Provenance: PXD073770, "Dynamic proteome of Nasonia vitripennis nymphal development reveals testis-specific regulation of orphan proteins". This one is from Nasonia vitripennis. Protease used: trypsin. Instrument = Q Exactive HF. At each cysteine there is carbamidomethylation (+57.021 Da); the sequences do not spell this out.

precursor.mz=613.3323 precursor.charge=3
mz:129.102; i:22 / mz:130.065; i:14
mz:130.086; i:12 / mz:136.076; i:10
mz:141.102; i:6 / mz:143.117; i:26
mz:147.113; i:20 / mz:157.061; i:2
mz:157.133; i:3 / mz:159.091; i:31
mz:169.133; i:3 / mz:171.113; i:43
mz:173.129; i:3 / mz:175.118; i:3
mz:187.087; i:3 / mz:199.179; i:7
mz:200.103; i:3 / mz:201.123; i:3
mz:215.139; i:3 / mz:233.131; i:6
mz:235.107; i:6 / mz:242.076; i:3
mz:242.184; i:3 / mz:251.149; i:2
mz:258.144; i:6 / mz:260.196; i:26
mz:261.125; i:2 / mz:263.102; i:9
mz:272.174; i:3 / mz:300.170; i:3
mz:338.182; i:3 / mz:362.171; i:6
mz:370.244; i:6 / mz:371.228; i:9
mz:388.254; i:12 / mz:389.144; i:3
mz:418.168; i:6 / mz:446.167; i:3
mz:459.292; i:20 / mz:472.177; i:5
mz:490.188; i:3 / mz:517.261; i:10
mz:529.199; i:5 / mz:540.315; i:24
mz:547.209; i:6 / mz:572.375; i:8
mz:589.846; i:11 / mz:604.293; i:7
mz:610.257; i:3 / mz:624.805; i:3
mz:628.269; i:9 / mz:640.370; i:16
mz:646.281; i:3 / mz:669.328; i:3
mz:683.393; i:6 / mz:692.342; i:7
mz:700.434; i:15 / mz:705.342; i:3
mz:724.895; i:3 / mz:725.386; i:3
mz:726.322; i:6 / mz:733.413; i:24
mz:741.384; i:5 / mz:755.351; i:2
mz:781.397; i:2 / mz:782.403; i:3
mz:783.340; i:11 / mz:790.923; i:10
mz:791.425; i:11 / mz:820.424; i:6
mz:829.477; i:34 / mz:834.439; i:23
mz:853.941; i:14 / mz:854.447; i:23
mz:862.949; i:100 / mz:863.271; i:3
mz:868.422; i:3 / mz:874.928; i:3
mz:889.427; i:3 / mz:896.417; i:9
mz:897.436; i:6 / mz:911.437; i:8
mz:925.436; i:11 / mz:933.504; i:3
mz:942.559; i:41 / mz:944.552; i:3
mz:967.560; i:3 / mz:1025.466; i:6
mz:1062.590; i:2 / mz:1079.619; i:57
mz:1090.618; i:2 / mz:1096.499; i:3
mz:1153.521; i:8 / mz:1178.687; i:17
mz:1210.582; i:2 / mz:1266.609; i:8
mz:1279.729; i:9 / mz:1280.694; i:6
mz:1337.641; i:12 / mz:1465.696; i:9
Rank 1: IGSDWTVHLEQLAQLK - 0.99
Formula: C83H132N22O25; Mass error: +0.9 ppm; Intensity explained: 71%; Bonds covered: 15 of 15; Protein: Alpha-1,4 glucan phosphorylase (100117812, A0A7M7H8P1); Taxon: Nasonia vitripennis; Observed mass: 1836.975 Da; Residues whose order the peaks leave open: none
Assignments: y1 147.113, y2 260.196, y3 388.254, y4 459.292, y5 572.375, y6 700.434, y7 829.477, y8 942.559, y9 1079.619, y9++ 540.315, y10 1178.687, y10++ 589.846, y11 1279.729, y11++ 640.370, y12++ 733.413, y13++ 790.923, y14++ 834.439, y15++ 862.949, b2 171.113, b3 258.144, b8 896.417, b11 1266.609, y1-H2O 129.102, y1-NH3 130.086, y2-H2O 242.184, y3-H2O 370.244, y3-NH3 371.228, y9-NH3 1062.590, y12-NH3++ 724.895, y13-NH3++ 782.403, y15-H2O++ 853.941, b11-H2O++ 624.805, a2 143.117, internal-TV-CO 173.129, internal-AQ 200.103, internal-TV 201.123, internal-HL 251.149, internal-TVH 338.182, internal-SDW 389.144, internal-GSDW 446.167, imm. W 159.091, y13++ isotope 791.425, y15-H2O++ isotope 854.447